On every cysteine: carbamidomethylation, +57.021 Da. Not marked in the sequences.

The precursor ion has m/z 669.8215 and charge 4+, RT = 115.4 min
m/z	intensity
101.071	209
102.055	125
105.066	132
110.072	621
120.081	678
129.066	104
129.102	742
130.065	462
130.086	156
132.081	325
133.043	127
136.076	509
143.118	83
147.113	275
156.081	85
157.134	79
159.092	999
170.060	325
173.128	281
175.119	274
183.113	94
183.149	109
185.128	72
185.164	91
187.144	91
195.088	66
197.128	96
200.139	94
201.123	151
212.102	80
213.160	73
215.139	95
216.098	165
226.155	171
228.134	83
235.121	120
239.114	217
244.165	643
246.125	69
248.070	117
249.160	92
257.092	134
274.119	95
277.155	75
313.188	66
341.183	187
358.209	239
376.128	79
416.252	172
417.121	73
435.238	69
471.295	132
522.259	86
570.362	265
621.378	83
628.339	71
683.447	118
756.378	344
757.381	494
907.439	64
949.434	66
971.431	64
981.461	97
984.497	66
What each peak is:
y1: 147.113
y2: 244.165
y3: 358.209
y4: 471.295
y5: 570.362
y6: 683.447
b2: 274.119
y1-H2O: 129.102
y1-NH3: 130.086
y2-H2O: 226.155
y3-NH3: 341.183
a2: 246.125
int CSQ: 376.128
immonium Q: 101.071
immonium E: 102.055
immonium H: 110.072
immonium F: 120.081
immonium C(cam): 133.043
immonium Y: 136.076
immonium W: 159.092
Proposed peptides:
#1 WSCSQVFEGHTHYVM[Oxidation]QIVINPK - probable
Mods: oxidation on M15
Molecular formula: C120H178N32O34S2
Calculated monoisotopic mass: 2675.2625 Da
Error: -2.1 ppm
From protein: Coatomer subunit beta' (COPB2, P35606)
Position in protein: 132-153
Species: Homo sapiens

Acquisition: Species: Homo sapiens. Sample details: material: primary fibroblasts; treatment: untreated control; extract: cytoplasmic fraction; method: LC-MS/MS data-dependent, Q Exactive, label-free. The proteins underwent trypsin digestion. Dissociation method: HCD.